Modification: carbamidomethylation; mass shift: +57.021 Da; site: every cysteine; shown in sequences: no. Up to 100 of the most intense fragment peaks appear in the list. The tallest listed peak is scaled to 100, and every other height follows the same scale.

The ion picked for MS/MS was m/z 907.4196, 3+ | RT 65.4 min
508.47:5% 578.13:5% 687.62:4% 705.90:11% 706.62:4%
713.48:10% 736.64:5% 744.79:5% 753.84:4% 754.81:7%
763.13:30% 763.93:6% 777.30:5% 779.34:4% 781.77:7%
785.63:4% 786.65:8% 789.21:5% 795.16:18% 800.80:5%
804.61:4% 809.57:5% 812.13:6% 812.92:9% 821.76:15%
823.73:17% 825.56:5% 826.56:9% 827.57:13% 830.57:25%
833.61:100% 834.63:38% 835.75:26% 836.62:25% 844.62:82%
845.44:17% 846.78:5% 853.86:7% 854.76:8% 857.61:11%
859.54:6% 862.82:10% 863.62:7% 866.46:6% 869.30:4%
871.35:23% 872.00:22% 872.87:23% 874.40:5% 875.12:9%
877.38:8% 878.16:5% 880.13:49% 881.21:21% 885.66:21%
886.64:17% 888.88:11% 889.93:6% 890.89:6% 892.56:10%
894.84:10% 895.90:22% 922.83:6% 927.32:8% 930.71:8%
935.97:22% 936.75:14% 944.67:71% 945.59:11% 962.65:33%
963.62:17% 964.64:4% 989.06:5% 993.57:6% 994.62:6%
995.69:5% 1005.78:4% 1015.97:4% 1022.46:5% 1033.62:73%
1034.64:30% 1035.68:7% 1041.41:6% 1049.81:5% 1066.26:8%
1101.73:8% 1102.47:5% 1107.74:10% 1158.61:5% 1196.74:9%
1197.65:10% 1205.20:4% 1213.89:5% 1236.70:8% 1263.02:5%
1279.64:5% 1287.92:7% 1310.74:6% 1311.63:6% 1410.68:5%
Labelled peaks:
y_4	508.47
y_6	736.64
y_7	833.61
y_8	962.65
y_9	1033.62
y_10	1196.74
y_11	1310.74
y_12^2	713.48
y_17^2	989.06
b_8	859.54
b_13	1410.68
b_13^2	705.90
b_14^2	763.13
b_15^2	844.62
b_16^2	880.13
b_17^2	944.67
y_7 13C	834.63
y_8 13C	963.62
y_9 13C	1034.64
Ranked matches:
  VPLAHPEDM(+15.99)DSSDNYAEPLDTIFK (prob. 0.99)
Modified residues: oxidation on M9
Elemental formula: C119H178N28O43S
Share of listed intensity explained: 44%
Protein: Rho GTPase-activating protein 5 (Arhgap5, B9EKC3)
Taxon: Mus musculus
Precursor neutral mass: 2719.237 Da

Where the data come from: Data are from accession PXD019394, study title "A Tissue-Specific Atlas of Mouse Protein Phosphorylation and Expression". Source organism: Mus musculus. Recorded for this sample: run type: fraction series; material: brain; extract: whole proteome, in-gel tryptic digest; fraction: 3. The proteins were cleaved with trypsin. Setup: LTQ Orbitrap, CID. Fragment masses are of low resolution, good to about 0.5 m/z.